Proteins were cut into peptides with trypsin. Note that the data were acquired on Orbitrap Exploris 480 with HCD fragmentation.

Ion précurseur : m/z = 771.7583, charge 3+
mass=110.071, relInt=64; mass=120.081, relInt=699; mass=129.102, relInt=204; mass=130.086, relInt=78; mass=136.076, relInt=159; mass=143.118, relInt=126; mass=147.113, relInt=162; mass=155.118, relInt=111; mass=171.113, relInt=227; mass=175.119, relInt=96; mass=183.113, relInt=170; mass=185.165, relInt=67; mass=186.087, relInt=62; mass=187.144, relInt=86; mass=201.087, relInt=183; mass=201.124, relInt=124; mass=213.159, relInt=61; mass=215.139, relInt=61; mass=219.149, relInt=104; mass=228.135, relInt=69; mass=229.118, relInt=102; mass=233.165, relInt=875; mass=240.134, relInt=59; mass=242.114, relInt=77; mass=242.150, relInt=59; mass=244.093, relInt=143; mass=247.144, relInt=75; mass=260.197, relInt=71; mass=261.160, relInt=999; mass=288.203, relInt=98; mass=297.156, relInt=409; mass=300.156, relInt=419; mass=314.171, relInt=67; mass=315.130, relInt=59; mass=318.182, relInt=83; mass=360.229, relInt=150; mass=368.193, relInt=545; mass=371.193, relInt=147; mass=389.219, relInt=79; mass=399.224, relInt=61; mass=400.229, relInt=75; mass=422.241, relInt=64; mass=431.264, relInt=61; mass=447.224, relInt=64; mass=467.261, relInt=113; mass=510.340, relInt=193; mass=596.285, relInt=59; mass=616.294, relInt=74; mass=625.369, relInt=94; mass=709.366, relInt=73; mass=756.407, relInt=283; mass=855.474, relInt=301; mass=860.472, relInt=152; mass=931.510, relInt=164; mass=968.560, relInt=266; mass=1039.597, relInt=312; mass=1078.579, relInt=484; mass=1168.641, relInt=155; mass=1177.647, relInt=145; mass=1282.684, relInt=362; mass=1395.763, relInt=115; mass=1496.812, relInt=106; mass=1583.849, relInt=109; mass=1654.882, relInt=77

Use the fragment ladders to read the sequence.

Converting the precursor at m/z 771.7583 (3+) to neutral mass gives 2312.253 Da.

The y-ion series, read from the C-terminus, with a start of 19.018 (water plus a proton):
y1 147.113: +128.095 = K
y2 260.197: +113.084 = L/I
y4 510.340: +250.143 = maybe H + L/I; order not shown
y5 625.369: +115.029 = D
y6 756.407: +131.038 = M
y7 855.474: +99.067 = V
y8 968.560: +113.086 = L/I
y9 1039.597: +71.037 = A
y10 1168.641: +129.044 = E
y11 1282.684: +114.043 = N
y12 1395.763: +113.079 = L/I
y13 1496.812: +101.049 = T
y14 1583.849: +87.037 = S
y15 1654.882: +71.033 = A
MH+ minus the last y ion: 658.38 = a gap of unknown composition

b series, N-terminal end first, starting from the mass of a proton (1.007):
b2 261.160: +260.153 = maybe F + L/I; order not shown
b3 360.229: +99.069 = V
b4 431.264: +71.035 = A

From b 431.264, y 1654.882 and the neutral mass: 228.12 = maybe D + L/I, or E + V; order not shown

So far the sequence reads <gap 260.153>VA<gap 228.12>ASTLNEALVMD<gap 250.143>LK, with masses in place of the unread parts. Each L may be isoleucine.

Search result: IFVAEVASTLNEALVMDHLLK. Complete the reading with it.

IF weighs 260.152, for the gap of 260.153.
EV weighs 228.111, for the gap of 228.12.
HL weighs 250.143, for the gap of 250.143.
Total: 2312.245 Da calculated, 2312.253 Da from the precursor.

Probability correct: 0.99
Identified fragments: 110.071 = Imm-H; 120.081 = Imm-F; 129.102 = y1-H2O; 130.086 = y1-NH3; 143.118 = int VA-CO; 147.113 = y1; 171.113 = int VA; 185.165 = int LV-CO; 187.144 = y3^2; 201.087 = int AE; 201.124 = int EV-CO; 213.159 = int LV; 215.139 = int TL; 219.149 = int FV-CO; 228.135 = int LN; 229.118 = int EV; 233.165 = a2; 244.093 = int NE; 247.144 = int FV; 260.197 = y2; 261.160 = b2; 300.156 = int VAE; 314.171 = int EAL; 315.130 = int NEA; 318.182 = int FVA; 360.229 = b3; 371.193 = int AEVA; 399.224 = int VAEV; 431.264 = b4; 447.224 = int FVAE; 510.340 = y4; 625.369 = y5; 756.407 = y6; 855.474 = y7; 968.560 = y8; 1039.597 = y9; 1168.641 = y10; 1282.684 = y11; 1395.763 = y12; 1496.812 = y13; 1583.849 = y14; 1654.882 = y15